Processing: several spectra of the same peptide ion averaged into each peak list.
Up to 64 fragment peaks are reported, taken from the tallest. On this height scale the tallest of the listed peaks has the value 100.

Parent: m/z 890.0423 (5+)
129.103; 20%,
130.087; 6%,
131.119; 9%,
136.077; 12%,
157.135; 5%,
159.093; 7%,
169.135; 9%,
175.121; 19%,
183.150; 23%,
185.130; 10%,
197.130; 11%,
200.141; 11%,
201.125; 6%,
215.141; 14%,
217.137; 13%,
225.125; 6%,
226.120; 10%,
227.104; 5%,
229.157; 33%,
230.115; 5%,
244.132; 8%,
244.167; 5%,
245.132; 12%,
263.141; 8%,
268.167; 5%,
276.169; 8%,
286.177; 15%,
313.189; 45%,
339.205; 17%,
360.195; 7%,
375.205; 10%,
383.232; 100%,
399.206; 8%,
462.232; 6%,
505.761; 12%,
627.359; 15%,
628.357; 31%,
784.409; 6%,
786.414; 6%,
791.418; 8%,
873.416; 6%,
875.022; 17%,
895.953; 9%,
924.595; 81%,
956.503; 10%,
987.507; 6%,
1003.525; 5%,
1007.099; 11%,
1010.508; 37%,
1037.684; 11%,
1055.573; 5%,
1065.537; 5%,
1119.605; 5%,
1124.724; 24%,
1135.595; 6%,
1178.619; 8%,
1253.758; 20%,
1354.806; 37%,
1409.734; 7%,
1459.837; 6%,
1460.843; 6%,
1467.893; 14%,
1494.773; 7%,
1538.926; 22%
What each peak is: y1 175.121 | y2 276.169 | y10^3 375.205 | y4 462.232 | y9^2 505.761 | y7 784.409 | b8 873.416 | y16^2 895.953 | y9 1010.508 | y21^2 1178.619 | y13 1409.734
Proposed peptide: TTN(+0.98)DMPIVDPQGFDALNLFPLQINPHFTNALPEGHKGETR, 75% / TTNDMPIVDPQGFDALN(+0.98)LFPLQINPHFTNALPEGHKGETR, 10%
From protein: Peptidase E (pepE, P0A7C6)

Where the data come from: The sample originates from Escherichia coli. Which fragmentation method? HCD.